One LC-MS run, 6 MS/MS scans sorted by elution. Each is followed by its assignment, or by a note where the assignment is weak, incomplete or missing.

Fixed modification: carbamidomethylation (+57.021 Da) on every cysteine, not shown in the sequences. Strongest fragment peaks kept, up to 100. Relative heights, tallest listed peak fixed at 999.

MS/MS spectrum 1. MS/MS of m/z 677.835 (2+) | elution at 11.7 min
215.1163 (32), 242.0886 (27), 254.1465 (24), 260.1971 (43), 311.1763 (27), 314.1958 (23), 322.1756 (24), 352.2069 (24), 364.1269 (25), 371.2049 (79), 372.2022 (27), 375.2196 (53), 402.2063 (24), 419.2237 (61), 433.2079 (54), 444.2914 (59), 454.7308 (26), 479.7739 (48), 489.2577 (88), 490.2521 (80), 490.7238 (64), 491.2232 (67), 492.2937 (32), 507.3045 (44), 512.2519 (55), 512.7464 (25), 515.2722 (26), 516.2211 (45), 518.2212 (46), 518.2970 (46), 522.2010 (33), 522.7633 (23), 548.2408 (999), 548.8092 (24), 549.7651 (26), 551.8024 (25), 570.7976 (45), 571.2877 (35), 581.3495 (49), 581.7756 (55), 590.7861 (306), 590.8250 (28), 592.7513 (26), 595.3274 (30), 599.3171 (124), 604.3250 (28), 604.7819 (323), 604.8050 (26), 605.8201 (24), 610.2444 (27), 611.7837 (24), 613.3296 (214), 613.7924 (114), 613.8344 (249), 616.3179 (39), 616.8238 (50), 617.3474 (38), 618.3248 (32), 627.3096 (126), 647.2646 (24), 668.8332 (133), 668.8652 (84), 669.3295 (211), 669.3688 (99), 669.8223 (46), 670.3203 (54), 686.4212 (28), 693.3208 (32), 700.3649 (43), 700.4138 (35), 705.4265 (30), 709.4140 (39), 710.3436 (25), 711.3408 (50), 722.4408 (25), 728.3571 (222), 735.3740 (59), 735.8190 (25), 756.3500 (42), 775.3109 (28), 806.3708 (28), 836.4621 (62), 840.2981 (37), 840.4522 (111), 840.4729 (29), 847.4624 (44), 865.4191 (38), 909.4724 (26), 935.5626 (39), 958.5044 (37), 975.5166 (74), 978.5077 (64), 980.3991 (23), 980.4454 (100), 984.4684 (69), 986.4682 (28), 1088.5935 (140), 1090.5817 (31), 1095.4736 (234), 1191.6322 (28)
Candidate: RVDVEEHDDIK
P(correct): 99%
Other possibilities: none
Fragment matches: 260.1971 y2; 371.2049 b3; 375.2196 y3; 433.2079 b7^2; 490.2521 y4; 490.7238 b8^2; 491.2232 b8^2 M+1; 548.2408 b9^2; 590.7861 y10-H2O^2; 599.3171 b5; 604.7819 b10^2; 627.3096 y5; 668.8332 prec-H2O^2; 669.3295 prec-NH3^2; 700.3649 a6; 710.3436 b6-H2O; 711.3408 b6-NH3; 728.3571 b6; 756.3500 y6; 865.4191 b7; 980.4454 b8; 984.4684 y8; 1095.4736 b9

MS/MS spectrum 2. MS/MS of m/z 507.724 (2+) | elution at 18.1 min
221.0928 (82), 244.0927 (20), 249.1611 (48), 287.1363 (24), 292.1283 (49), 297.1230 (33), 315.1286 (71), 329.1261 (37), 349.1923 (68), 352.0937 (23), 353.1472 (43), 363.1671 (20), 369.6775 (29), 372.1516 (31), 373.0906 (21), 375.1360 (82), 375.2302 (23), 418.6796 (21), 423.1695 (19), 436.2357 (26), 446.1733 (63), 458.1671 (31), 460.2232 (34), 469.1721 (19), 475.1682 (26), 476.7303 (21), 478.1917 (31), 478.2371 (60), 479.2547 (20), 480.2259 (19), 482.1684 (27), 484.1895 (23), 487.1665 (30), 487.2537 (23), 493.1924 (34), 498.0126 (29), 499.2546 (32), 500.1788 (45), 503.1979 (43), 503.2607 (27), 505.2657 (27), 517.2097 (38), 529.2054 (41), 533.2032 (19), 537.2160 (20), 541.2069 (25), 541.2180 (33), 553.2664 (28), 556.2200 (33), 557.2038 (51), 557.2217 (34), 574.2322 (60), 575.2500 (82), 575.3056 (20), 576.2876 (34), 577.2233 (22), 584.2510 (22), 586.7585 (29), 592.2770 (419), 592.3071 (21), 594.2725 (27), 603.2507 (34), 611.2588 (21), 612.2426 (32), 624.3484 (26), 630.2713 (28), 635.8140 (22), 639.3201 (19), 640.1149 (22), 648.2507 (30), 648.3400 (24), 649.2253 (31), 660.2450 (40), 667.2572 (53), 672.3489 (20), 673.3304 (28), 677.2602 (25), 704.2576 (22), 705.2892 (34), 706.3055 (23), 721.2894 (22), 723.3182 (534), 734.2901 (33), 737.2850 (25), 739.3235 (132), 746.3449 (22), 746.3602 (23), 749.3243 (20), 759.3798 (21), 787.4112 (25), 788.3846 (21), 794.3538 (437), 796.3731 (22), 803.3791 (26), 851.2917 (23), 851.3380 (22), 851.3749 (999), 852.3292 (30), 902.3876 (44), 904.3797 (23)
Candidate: YGAMNEAMK
P(correct): 99%
Other possibilities: none
Fragment matches: 221.0928 b2; 244.0927 int. NE; 292.1283 b3; 315.1286 int. NEA; 349.1923 y3; 375.1360 int. MNE; 423.1695 b4; 446.1733 int. AMNE; 460.2232 y4-H2O; 478.2371 y4; 537.2160 b5; 575.2500 y5-NH3; 592.2770 y5; 648.2507 b6-H2O; 649.2253 b6-NH3; 723.3182 y6; 737.2850 b7; 794.3538 y7; 851.3749 y8

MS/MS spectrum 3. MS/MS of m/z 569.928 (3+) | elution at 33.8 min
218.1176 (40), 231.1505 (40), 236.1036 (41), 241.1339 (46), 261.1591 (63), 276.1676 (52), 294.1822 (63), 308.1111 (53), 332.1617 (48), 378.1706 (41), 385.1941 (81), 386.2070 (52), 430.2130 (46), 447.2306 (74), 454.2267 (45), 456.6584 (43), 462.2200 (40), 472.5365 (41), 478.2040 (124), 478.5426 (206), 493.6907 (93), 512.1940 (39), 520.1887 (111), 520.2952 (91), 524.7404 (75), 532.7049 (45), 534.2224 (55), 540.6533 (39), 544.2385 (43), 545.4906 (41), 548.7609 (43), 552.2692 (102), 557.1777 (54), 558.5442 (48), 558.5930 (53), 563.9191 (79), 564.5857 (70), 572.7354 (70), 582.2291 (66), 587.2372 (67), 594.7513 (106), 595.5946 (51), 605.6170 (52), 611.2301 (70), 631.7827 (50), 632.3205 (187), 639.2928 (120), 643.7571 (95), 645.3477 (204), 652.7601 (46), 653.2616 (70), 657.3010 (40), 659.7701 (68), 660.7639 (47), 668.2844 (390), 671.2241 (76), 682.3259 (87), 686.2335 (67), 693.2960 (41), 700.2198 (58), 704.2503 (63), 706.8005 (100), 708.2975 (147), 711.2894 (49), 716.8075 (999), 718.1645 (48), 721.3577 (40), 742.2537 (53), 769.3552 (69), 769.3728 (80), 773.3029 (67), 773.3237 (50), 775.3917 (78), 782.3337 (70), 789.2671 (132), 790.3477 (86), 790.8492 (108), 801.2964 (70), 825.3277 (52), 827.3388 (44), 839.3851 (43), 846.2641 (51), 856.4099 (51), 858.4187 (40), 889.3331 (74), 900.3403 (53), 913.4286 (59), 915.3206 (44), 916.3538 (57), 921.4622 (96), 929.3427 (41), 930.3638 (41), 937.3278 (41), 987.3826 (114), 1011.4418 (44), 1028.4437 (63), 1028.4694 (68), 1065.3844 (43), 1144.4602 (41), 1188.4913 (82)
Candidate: KFPFCDGSHNAWNK
P(correct): 99%
Other possibilities: none
Fragment matches: 261.1591 y2; 276.1676 b2; 385.1941 y6^2; 430.2130 y3-NH3; 447.2306 y3; 520.1887 int. PFCD; 520.2952 b4; 563.9191 prec-H2O^3; 587.2372 b10-NH3^2; 594.7513 y10^2; 632.3205 y5; 659.7701 y11-NH3^2; 668.2844 y11^2; 708.2975 y12-NH3^2; 716.8075 y12^2; 769.3728 y6; 790.3477 y13^2; 790.8492 y13^2 M+1; 839.3851 y7-NH3; 856.4099 y7; 913.4286 y8; 1011.4418 y9-NH3; 1028.4437 y9; 1188.4913 y10

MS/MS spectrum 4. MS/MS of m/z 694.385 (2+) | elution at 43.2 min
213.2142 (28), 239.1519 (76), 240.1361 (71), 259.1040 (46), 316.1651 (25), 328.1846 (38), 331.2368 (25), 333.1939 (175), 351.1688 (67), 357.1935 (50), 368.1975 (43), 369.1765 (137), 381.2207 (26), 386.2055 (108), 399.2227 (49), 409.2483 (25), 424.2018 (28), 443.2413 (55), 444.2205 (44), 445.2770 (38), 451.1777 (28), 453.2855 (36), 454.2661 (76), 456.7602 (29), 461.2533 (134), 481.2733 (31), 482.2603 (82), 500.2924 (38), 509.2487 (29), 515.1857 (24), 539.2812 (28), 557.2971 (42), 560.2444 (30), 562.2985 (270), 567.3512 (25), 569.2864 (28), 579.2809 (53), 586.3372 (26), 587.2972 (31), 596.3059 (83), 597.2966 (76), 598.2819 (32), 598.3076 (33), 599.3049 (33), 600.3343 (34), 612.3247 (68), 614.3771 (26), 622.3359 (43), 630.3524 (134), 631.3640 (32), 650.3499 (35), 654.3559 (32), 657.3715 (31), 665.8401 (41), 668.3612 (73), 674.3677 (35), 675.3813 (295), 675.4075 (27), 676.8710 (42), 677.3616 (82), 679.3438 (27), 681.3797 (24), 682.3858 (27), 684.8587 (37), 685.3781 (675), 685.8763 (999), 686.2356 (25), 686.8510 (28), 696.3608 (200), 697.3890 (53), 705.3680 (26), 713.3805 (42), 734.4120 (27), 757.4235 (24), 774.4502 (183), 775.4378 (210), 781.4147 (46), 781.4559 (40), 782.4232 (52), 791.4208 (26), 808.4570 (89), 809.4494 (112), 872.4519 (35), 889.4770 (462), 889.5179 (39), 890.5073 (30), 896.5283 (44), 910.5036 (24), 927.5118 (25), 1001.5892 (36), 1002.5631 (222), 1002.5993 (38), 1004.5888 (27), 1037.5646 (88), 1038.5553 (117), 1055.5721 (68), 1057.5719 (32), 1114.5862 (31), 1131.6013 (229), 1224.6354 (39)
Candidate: QKEIDVITQWK
P(correct): 50%
Other possibilities: QKEIDVLTQWK (50%)
Mass alone cannot separate the I and L versions.
Fragment matches (best match): 239.1519 b2-H2O; 240.1361 b2-NH3; 316.1651 y2-NH3; 328.1846 int. IDV; 333.1939 y2; 357.1935 b6^2; 368.1975 b3-H2O; 369.1765 b3-NH3; 386.2055 b3; 443.2413 y3-H2O; 444.2205 y3-NH3; 461.2533 y3; 481.2733 b4-H2O; 482.2603 b4-NH3; 557.2971 y9-H2O^2; 562.2985 y4; 596.3059 b5-H2O; 612.3247 b10-H2O^2; 630.3524 y10^2; 657.3715 y5-H2O; 675.3813 y5; 685.3781 prec-H2O^2; 685.8763 prec-NH3^2; 696.3608 b6-NH3; 713.3805 b6; 757.4235 y6-NH3; 774.4502 y6; 808.4570 b7-H2O; 809.4494 b7-NH3; 872.4519 y7-NH3; 889.4770 y7; 927.5118 b8; 1002.5631 y8; 1037.5646 b9-H2O; 1038.5553 b9-NH3; 1055.5721 b9; 1114.5862 y9-NH3; 1131.6013 y9; 1224.6354 b10-NH3

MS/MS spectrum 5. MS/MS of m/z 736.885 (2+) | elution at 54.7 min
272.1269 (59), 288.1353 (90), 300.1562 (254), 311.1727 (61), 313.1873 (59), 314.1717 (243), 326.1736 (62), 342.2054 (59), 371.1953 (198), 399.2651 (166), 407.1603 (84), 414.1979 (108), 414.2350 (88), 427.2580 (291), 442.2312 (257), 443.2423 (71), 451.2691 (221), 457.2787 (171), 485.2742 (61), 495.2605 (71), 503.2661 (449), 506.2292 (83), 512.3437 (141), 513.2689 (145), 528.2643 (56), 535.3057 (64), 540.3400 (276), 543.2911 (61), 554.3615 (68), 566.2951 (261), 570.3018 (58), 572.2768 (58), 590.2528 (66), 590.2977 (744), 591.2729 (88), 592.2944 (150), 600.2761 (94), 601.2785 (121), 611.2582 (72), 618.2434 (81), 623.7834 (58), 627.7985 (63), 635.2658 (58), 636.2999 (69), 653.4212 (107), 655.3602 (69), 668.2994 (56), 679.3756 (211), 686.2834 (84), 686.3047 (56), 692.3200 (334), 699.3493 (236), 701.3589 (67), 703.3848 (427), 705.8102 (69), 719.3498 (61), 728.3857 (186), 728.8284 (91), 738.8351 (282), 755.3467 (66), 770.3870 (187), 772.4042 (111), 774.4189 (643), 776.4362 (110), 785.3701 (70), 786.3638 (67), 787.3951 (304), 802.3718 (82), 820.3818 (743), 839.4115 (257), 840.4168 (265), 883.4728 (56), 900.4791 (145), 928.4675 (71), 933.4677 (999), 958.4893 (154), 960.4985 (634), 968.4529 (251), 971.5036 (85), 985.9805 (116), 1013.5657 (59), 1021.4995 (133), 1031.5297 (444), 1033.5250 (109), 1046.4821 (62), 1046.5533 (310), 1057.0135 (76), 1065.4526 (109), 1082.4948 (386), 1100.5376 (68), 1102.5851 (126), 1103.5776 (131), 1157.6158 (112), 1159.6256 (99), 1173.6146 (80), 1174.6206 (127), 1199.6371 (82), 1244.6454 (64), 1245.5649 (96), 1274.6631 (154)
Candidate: VEAAAAWAISPCVK
P(correct): 99%
Other possibilities: none
Fragment matches: 272.1269 int. EAA; 300.1562 b3; 371.1953 b4; 414.2350 a5; 442.2312 b5; 485.2742 a6; 495.2605 b6-H2O; 503.2661 y4; 513.2689 b6; 590.2977 y5; 699.3493 b7; 703.3848 y6; 770.3870 b8; 774.4189 y7; 883.4728 b9; 960.4985 y8; 1031.5297 y9; 1102.5851 y10; 1173.6146 y11; 1244.6454 y12

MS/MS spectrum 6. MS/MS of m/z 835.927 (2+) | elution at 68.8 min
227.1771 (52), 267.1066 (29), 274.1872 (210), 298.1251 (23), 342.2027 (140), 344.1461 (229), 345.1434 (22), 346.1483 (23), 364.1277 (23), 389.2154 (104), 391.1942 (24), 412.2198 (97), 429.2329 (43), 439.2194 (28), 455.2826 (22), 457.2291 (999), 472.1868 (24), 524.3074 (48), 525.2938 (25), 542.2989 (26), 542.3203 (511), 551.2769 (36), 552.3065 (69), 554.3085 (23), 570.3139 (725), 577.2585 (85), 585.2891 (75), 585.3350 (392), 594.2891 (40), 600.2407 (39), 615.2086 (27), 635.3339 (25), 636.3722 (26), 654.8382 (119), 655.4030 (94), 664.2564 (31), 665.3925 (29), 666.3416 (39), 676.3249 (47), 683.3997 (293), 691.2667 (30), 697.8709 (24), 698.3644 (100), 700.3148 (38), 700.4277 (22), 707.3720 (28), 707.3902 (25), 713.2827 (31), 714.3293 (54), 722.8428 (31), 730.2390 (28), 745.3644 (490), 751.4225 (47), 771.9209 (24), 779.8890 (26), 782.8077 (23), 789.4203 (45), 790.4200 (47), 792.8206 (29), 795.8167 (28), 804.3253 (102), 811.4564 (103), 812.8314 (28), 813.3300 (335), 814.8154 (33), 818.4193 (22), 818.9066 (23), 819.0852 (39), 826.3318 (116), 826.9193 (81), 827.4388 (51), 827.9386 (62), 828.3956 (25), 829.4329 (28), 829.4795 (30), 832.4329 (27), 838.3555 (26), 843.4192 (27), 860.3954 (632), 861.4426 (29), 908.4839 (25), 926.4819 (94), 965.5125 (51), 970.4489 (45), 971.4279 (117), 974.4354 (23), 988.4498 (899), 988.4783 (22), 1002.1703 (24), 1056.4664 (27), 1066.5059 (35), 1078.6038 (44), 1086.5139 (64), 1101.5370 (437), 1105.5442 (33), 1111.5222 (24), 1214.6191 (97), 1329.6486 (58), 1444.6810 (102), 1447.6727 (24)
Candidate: LIDDIIQDCPVDVR
P(correct): 99%
Other possibilities: none
Fragment matches: 227.1771 b2; 274.1872 y2; 342.2027 b3; 344.1461 int. IDD; 389.2154 y3; 429.2329 a4; 439.2194 b4-H2O; 457.2291 b4; 472.1868 int. DCPV; 542.3203 a5; 551.2769 y9^2; 552.3065 b5-H2O; 570.3139 b5; 585.3350 y5; 655.4030 a6; 665.3925 b6-H2O; 683.3997 b6; 714.3293 y12-NH3^2; 722.8428 y12^2; 745.3644 y6; 811.4564 b7; 826.9193 prec-H2O^2; 860.3954 y7; 908.4839 b8-H2O; 926.4819 b8; 970.4489 y8-H2O; 971.4279 y8-NH3; 988.4498 y8; 1086.5139 b9; 1101.5370 y9; 1214.6191 y10; 1329.6486 y11; 1444.6810 y12
Probably co-isolated: EHDLVLSTLSTITDK [z=2] - 267.1066 b2; 594.2891 b5; 707.3720 b6; 965.5125 y9; 1078.6038 y10

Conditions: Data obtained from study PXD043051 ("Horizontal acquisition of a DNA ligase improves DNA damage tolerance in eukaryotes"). The sample comes from Adineta vaga. Conditions of this sample: material: whole animal soluble protein extract. Protein cleavage by trypsin. Spectrometer: timsTOF Pro.